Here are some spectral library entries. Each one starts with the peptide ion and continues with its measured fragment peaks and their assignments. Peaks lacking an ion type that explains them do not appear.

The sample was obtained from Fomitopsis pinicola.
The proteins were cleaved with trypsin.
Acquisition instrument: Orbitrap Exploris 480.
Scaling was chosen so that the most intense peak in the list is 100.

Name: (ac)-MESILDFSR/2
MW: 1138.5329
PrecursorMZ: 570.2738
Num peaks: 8
120.081 100 F immonium
146.064 60 a1
174.058 34 b1
175.119 40 y1
372.121 45 b3-H2O
409.221 74 y3
524.245 53 y4
637.327 92 y5
Probability: 0.99

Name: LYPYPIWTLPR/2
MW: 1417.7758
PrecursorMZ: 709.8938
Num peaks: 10
136.076 61 Y immonium
159.092 20 W immonium
249.160 29 a2
272.174 8 y2
277.156 10 b2
441.765 24 y7(2+)
672.380 27 y5
882.519 100 y7
1045.585 12 y8
1142.632 40 y9
Probability: 0.99

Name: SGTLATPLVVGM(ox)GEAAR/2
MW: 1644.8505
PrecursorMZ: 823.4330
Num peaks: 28
173.092 6 int. AT
175.119 6 y1
211.145 7 int. PL
215.140 5 int. TL
228.098 17 b3-H2O
246.109 29 b3
310.215 6 int. PLV
317.195 6 y3
331.197 7 a4
341.183 14 b4-H2O
359.192 8 b4
402.232 6 a5
412.220 19 b5-H2O
430.230 10 b5
513.264 27 b6-H2O
531.280 7 b6
558.300 16 y11(2+)
643.317 16 y7-CH4SO
707.315 26 y7
742.383 15 y8-CH4SO
806.388 18 y8
905.445 18 y9
1018.531 7 y10
1051.590 100 y11-CH4SO
1115.584 95 y11
1152.638 28 y12-CH4SO
1216.626 25 y12
1287.670 18 y13
Probability: 0.99